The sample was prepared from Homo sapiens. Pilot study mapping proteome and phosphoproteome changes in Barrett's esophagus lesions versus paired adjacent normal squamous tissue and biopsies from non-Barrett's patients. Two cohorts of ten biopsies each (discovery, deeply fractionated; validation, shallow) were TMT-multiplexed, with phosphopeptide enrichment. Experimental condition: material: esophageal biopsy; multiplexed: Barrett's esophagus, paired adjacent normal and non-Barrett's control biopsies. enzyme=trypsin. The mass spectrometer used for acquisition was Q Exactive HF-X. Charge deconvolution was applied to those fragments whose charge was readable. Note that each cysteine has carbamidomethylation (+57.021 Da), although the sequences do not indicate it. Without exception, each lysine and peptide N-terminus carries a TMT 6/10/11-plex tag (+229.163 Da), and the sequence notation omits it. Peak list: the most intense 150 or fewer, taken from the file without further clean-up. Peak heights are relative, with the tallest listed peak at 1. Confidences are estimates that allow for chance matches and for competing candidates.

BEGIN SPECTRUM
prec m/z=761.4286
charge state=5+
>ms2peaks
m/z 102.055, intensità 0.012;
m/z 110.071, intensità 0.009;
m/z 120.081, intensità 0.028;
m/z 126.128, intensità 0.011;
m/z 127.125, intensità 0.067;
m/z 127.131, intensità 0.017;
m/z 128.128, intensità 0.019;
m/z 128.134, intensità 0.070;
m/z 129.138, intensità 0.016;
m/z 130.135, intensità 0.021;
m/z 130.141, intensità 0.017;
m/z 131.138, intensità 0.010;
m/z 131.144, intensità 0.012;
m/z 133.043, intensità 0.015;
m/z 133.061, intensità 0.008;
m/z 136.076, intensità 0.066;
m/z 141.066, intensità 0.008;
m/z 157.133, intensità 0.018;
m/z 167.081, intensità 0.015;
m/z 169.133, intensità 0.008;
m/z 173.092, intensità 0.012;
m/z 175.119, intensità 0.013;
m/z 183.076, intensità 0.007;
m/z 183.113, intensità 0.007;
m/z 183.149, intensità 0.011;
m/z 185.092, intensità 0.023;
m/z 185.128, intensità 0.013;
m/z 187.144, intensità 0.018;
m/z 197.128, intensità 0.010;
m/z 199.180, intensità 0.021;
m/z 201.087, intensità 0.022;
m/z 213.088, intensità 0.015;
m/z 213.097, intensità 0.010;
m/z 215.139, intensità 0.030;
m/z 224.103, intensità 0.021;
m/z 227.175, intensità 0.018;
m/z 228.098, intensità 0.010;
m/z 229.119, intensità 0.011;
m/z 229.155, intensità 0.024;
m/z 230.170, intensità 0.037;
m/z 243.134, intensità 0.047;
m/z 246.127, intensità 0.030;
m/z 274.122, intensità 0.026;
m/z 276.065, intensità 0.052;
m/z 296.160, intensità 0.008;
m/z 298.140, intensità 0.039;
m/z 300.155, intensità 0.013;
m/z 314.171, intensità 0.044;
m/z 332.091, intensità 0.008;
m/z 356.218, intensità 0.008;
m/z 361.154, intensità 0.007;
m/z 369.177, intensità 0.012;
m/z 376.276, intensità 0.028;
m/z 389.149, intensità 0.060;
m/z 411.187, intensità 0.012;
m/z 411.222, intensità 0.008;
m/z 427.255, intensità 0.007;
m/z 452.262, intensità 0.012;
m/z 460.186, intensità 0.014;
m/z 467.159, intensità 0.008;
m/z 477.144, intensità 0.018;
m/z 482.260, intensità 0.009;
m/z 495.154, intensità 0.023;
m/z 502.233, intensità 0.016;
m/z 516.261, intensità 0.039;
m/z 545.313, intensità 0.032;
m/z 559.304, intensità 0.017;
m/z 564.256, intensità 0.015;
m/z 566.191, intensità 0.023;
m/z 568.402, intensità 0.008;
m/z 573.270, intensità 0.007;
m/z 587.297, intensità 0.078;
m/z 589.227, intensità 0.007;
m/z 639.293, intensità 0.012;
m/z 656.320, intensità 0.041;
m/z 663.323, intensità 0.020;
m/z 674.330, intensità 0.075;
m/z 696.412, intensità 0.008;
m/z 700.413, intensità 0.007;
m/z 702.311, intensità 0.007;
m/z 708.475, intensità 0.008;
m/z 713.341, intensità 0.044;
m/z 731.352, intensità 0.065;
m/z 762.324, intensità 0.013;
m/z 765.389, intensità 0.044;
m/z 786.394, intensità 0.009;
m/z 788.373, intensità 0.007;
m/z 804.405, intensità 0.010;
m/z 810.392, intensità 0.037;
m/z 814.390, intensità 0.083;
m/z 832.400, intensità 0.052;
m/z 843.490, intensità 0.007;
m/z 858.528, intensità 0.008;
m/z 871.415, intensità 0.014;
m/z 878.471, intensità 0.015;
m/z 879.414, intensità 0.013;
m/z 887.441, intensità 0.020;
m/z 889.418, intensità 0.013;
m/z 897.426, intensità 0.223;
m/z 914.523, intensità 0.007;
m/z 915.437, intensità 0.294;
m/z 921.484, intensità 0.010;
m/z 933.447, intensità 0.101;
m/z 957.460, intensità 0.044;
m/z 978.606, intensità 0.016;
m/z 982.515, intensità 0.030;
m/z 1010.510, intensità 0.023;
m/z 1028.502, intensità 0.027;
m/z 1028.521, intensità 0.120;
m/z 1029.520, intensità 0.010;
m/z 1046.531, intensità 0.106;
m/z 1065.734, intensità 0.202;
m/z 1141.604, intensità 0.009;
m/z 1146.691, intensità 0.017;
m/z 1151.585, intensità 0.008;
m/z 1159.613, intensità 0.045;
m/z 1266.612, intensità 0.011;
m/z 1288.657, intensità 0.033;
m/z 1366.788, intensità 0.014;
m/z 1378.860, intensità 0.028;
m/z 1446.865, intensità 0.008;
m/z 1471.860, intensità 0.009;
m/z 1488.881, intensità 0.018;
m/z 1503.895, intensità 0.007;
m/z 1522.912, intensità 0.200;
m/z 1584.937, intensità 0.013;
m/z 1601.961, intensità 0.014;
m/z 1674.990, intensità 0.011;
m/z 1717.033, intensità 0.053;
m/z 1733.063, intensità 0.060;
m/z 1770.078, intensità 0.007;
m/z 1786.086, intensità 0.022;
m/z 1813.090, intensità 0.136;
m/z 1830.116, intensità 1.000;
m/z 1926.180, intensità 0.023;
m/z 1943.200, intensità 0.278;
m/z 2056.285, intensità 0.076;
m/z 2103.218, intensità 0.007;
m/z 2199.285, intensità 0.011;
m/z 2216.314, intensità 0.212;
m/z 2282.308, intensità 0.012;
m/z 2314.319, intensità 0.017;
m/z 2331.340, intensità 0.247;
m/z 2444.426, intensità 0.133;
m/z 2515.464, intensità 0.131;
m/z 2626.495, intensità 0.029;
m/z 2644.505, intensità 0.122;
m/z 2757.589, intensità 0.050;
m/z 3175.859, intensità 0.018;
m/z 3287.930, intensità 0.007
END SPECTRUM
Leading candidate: DGNASGTTLLEALDCILPPTRPTDKPLRLPL
Conf.: firm
Also possible: none
Elemental formula: C162[13C]8H286N42[15N]2O51S
Matched intensity: 75%
Bond coverage: 20 of 30
Specificity: one end was not made by the enzyme
Peak labels: immonium E (102.055), tag reporter (126.128), tag reporter (127.125), tag reporter (127.131), tag reporter (128.128), tag reporter (128.134), tag reporter (129.138), tag reporter (130.135), tag reporter (130.141), tag reporter (131.138), tag reporter (131.144), immonium C(cam) (133.043), internal AL-28 (157.133), internal EA-28 (173.092), internal EA-18 (183.076), internal AL (185.128), internal TL-28 (187.144), internal TL-18 (197.128), internal LL-28 (199.180), internal EA (201.087), internal TL (215.139), internal LL (227.175), internal LD (229.119), y2 (229.155), tag ion (230.170), internal LE (243.134), internal CI-28 (246.127), internal CI (274.122), internal DC (276.065), internal PPT (296.160), internal ALD (300.155), internal LEA (314.171), internal LLE (356.218), internal LDC (389.149), internal LLEA (427.255), internal PPTR (452.262), internal ALDC (460.186), internal LDCI (502.233), b3 (516.261), a4 (559.304), internal KPL (568.402), b4 (587.297), b5-18 (656.320), b5 (674.330), y6 (708.475), b6-18 (713.341), b6 (731.352), a7 (804.405), b7-18 (814.390), b7 (832.400), y13-17^2 (858.528), b8-18 (915.437), b8 (933.447), b9-18 (1028.521), b9-18 isotope (1029.520), b9 (1046.531), y7 (1065.734), b10-18 (1141.604), b10 (1159.613), b11 (1288.657), y10 (1378.860), y13 (1733.063), y14-17 (1813.090), y14 (1830.116), y15-17 (1926.180), y15 (1943.200), y16 (2056.285), y17-17 (2199.285), y17 (2216.314), y18-17 (2314.319), y18 (2331.340), y19 (2444.426), y20 (2515.464), y21-18 (2626.495), y21 (2644.505), y22 (2757.589)